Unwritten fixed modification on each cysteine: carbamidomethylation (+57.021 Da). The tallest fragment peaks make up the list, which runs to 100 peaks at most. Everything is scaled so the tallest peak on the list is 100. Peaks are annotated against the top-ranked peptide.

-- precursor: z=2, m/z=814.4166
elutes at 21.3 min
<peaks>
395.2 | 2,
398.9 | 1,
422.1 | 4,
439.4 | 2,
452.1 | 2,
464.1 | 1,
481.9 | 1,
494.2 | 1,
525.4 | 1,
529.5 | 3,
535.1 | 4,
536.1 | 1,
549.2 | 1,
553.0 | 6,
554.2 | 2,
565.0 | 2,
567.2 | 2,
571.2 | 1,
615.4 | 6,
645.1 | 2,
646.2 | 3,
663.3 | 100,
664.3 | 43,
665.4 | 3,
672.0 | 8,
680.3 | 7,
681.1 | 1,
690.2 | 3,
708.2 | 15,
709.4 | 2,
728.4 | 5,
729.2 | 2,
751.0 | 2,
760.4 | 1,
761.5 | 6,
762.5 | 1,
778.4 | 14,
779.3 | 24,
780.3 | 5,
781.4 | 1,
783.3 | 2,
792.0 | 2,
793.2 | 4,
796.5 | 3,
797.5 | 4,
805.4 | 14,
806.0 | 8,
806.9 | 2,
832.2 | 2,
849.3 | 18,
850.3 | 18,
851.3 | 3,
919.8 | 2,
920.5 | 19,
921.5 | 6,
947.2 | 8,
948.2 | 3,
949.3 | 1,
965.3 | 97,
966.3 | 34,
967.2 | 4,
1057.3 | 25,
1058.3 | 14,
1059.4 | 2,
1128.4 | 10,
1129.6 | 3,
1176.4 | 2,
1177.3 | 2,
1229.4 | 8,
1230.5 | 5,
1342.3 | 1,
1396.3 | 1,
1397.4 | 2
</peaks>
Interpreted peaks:
* 663.3 = y6
* 965.3 = b10
* 664.3 = y6 isotope
* 966.3 = b10 isotope
* 1057.3 = y10
* 779.3 = b8
* 920.5 = y9
* 850.3 = b9
* 849.3 = y8
* 708.2 = b7
* 805.4 = precursor-H2O++
* 778.4 = y7
* 1058.3 = y10 isotope
* 1128.4 = y11
* 947.2 = b10-H2O
* 1229.4 = y12
* 680.3 = a7
* 921.5 = y9 isotope
* 615.4 = y12++
* 780.3 = b8 isotope
* 1230.5 = y12 isotope
* 728.4 = y14++
* 646.2 = y6-NH3
* 948.2 = b10-H2O isotope
* 851.3 = b9 isotope
* 690.2 = b7-H2O
* 709.4 = b7 isotope
Proposed sequence: ATILTAHAADPNGYGR, probability 99%
Mods: none | Chemical formula: C70H110N22O23 | Calculated mass: 1626.8114 Da | Share of listed intensity explained: 82% | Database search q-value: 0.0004 | Protein's organism: Trichococcus patagoniensis | Residues the ladder does not order: A1-T2, P11-R16

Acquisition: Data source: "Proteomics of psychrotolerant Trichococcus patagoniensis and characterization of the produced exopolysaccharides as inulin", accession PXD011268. The biological material was derived from Trichococcus patagoniensis. The sample: strain: DSM 18806T; material: cells; treatment: growth at 30 °C; extract: French press lysate, in-gel tryptic digest; fraction: gel slice b. Enzymatic digestion was performed using trypsin. Instrument: LTQ Orbitrap (fragmentation by CID). Fragment tolerance: 0.5 m/z.